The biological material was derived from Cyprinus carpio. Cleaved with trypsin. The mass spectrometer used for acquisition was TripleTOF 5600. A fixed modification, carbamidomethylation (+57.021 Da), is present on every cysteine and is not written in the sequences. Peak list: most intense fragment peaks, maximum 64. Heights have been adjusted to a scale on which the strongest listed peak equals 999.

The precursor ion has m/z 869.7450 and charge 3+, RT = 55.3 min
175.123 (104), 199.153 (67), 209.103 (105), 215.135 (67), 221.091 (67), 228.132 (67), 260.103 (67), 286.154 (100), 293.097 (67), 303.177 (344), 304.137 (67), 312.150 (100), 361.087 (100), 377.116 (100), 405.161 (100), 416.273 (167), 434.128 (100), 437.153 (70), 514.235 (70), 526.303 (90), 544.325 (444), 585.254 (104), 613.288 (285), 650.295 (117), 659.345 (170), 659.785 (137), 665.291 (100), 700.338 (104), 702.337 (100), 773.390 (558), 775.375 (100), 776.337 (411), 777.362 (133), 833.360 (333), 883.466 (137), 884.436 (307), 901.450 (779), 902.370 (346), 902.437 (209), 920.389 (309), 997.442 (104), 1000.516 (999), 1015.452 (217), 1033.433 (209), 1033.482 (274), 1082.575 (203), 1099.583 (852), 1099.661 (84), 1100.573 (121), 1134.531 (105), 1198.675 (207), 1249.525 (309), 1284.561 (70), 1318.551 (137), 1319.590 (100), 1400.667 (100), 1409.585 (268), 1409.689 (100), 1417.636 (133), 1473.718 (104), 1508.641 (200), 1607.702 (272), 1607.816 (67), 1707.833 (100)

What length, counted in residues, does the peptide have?
Number of residues: 22.

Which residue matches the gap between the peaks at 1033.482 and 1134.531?
That is a gap of 101.049, so it matches threonine (T) (residue mass 101.048).

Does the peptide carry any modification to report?
No.

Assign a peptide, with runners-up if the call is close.
AHFEQYGSLTDCVVVQNDQLQR (high, 99%)

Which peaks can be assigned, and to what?
209.103 b2, 221.091 internal-YG, 286.154 y2-NH3, 303.177 y2, 377.116 internal-TDC, 544.325 y4, 659.345 y5, 773.390 y6, 776.337 b6, 833.360 b7, 884.436 y7-NH3, 901.450 y7, 902.370 b8-H2O, 920.389 b8, 1000.516 y8, 1015.452 b9-H2O, 1033.482 b9, 1082.575 y9-NH3, 1099.583 y9, 1134.531 b10, 1198.675 y10, 1409.585 b12, 1473.718 y12, 1508.641 b13, 1607.702 b14

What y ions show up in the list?
y2, y4, y5, y6, y7, y8, y9, y10 and y12.

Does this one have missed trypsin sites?
There are none.

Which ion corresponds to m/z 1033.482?
m/z 1033.482 corresponds to b9, i.e. the first 9 residues (AHFEQYGSL), charge 1+.

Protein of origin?
Heterogeneous nuclear ribonucleoprotein A0b (hnrnpa0b, A0A9R0B934), residues 26 to 47; it is shared, with other genes numbering 4.